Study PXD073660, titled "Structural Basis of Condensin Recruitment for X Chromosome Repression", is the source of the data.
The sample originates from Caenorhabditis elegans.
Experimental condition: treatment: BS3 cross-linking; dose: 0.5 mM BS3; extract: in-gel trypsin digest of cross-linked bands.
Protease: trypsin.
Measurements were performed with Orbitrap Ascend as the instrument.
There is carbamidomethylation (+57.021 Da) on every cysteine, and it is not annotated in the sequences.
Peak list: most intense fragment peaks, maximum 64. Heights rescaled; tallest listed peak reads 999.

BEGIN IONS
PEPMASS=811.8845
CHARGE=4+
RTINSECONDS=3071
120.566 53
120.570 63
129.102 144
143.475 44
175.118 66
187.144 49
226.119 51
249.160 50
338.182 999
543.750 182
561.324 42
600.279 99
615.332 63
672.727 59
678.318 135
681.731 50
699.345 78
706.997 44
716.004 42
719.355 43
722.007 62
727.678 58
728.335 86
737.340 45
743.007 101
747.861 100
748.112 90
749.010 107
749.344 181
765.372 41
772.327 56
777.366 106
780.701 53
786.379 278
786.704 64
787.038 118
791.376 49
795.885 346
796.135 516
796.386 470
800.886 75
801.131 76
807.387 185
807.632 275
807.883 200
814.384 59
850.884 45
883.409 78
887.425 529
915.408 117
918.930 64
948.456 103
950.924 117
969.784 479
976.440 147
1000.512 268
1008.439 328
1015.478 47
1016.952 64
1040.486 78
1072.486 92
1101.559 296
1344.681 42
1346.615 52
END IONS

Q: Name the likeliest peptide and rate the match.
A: AADDRNETGRPATPTM(ox)EADKTLTSVFDYR (0.99)

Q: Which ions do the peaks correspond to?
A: y2 at 338.18, y7 at 887.43, parent-CH4SO^4 isotope at 796.14, b27^3 at 969.78, parent-CH4SO^4 2nd isotope at 796.39, parent-CH4SO^4 at 795.89, b19^2 at 1008.44, y9 at 1101.56, y6 at 786.38, parent-NH3^4 at 807.63, y8 at 1000.51, parent-NH3^4 isotope at 807.88, parent-H2O^4 at 807.39, b10^2 at 543.75, b21^3 isotope at 749.34, b13^2 at 678.32, b22^3 isotope at 787.04, b18^2 at 950.92, b17^2 at 915.41, b21^3 at 749.01, b15^2 at 777.37, y4 at 600.28, b20^2 at 1072.49, y5 at 699.35, y1 at 175.12, b22^3 at 786.70, y10^2 at 615.33, b7 at 772.33, b16^2 at 850.88, y11 at 1344.68

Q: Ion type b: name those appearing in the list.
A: b7, b10, b13, b15, b16, b17, b18, b19, b20, b21, b22 and b27.

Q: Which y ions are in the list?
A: y1, y2, y4, y5, y6, y7, y8, y9, y10 and y11.